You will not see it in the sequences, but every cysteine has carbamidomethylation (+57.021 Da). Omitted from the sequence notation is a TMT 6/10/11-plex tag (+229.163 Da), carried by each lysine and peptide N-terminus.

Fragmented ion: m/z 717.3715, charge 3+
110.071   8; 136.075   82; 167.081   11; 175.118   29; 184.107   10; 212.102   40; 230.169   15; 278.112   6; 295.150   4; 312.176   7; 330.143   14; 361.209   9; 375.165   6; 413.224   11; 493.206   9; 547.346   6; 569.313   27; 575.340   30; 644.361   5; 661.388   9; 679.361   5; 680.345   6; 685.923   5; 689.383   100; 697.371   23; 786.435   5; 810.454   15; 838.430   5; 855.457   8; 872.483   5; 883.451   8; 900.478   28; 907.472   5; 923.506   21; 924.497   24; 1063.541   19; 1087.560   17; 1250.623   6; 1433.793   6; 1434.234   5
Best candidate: MTLNPNYYNLQGVTHR
Estimated confidence: confident, 99%
Error: -0.7 ppm
Explained intensity: 86%
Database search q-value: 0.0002
Protein's organism: Nematostella vectensis
Measured neutral mass: 2149.093 Da
Order taken from the database: T2-L3, G12-V13
Fragment ions:
110.071   8 [imm. H]; 136.075   82 [imm. Y]; 167.081   11 [n/a]; 175.118   29 [y1+]; 184.107   10 [int(NP-CO)]; 212.102   40 [int(NP)]; 230.169   15 [whole tag]; 278.112   6 [int(NY)]; 295.150   4 [y2-NH3+]; 312.176   7 [y2+]; 330.143   14 [n/a]; 361.209   9 [b1+]; 375.165   6 [int(PNY)]; 413.224   11 [y3+]; 493.206   9 [n/a]; 547.346   6 [a3+]; 569.313   27 [y5+]; 575.340   30 [b3+]; 644.361   5 [n/a]; 661.388   9 [a4+]; 679.361   5 [y6-H2O+]; 680.345   6 [y6-NH3+]; 685.923   5 [n/a]; 689.383   100 [b4+]; 697.371   23 [y6+]; 786.435   5 [b5+]; 810.454   15 [y7+]; 838.430   5 [n/a]; 855.457   8 [n/a]; 872.483   5 [a6+]; 883.451   8 [b6-NH3+]; 900.478   28 [b6+]; 907.472   5 [y8-NH3+]; 923.506   21 [n/a]; 924.497   24 [y8+]; 1063.541   19 [b7+]; 1087.560   17 [y9+]; 1250.623   6 [y10+]; 1433.793   6 [n/a]; 1434.234   5 [n/a]

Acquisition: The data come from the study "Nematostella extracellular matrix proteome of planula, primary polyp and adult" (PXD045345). The sample is from Nematostella vectensis. The peptides come from proteins digested with trypsin. Measurements were performed with Q Exactive as the instrument.